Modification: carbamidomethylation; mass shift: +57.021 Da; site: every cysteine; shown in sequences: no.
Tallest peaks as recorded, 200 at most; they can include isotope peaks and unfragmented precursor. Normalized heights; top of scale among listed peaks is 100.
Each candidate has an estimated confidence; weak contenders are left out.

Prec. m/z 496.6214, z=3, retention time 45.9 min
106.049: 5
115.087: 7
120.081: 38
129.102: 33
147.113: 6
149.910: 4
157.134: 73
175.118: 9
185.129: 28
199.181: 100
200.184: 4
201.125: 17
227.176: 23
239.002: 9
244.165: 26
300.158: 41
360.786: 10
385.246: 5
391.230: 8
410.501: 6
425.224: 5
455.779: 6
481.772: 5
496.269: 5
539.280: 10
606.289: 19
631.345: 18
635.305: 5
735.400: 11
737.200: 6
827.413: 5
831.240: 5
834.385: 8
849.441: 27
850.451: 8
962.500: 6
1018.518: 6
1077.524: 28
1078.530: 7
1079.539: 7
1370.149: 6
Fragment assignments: 120.081 [F immonium] | 129.102 [y1-H2O] | 147.113 [y1] | 157.134 [internal IA-CO] | 185.129 [internal IA] | 199.181 [a2] | 200.184 [a2 M+1] | 227.176 [b2] | 244.165 [y2] | 391.230 [y3] | 425.224 [y7²⁺] | 481.772 [y8²⁺] | 539.280 [y9²⁺] | 631.345 [y11²⁺] | 735.400 [y6] | 849.441 [y7] | 850.451 [y7 M+1]
First choice: IIAIDINSEKFPK - 0.99
Modifications: none; Formula: C69H114N16O20; Error: +1.9 ppm; Share of listed intensity explained: 65%; Organism: Rattus norvegicus; Stretches of unproven order: A3-I4, S8-K10

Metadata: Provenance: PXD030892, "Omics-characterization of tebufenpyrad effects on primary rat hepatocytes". Sample source (organism): Rattus norvegicus. Cells lysed in IP lysis buffer; media proteins acetone-precipitated; urea denaturation, TCEP reduction, iodoacetamide alkylation, trypsin digestion, C18 tip desalting; LC-MS/MS on Q Exactive. Sample details: treatment: vehicle (DMSO); dose: 0 µM (1% DMSO); time: 24 h. Peptides were produced with trypsin as the protease. MS used: Q Exactive.